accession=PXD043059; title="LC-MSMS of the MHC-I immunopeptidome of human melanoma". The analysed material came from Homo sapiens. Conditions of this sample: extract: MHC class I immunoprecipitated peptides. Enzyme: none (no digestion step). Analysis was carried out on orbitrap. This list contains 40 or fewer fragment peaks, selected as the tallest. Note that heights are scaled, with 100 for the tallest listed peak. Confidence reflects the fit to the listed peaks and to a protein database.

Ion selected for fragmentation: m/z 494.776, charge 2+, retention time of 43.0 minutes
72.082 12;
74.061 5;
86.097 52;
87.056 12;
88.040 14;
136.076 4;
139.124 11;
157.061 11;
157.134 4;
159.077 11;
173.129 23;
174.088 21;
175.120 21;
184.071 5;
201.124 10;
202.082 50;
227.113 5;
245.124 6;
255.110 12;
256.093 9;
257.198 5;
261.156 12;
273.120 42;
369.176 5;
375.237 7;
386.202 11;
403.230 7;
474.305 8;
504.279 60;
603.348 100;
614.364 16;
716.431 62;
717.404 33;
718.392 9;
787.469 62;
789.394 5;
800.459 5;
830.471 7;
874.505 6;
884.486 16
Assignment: NSALVTVER
Conf.: high
Not ruled out: nothing close
Modified residues: none
Explained intensity: 78%
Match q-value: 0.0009
Protein match: Fibrinogen C domain-containing protein 1 (FIBCD1, Q8N539)
Position in protein: 76-84
Observed mass: 987.537 Da
Stretches of unproven order: V7-E8
Annotated peaks:
72.082 12 immonium V;
74.061 5 immonium T;
86.097 52 immonium L/I;
87.056 12 a1;
88.040 14 ?;
136.076 4 ?;
139.124 11 ?;
157.061 11 ?;
157.134 4 ?;
159.077 11 internal SA;
173.129 23 internal VT-CO;
174.088 21 a2;
175.120 21 y1;
184.071 5 b2-H2O;
201.124 10 internal VT;
202.082 50 b2;
227.113 5 ?;
245.124 6 a3;
255.110 12 b3-H2O;
256.093 9 b3-NH3;
257.198 5 ?;
261.156 12 ?;
273.120 42 b3;
369.176 5 b4-NH3;
375.237 7 ?;
386.202 11 b4;
403.230 7 y3;
474.305 8 ?;
504.279 60 y4;
603.348 100 y5;
614.364 16 ?;
716.431 62 y6;
717.404 33 ?;
718.392 9 ?;
787.469 62 y7;
789.394 5 ?;
800.459 5 ?;
830.471 7 ?;
874.505 6 y8;
884.486 16 ?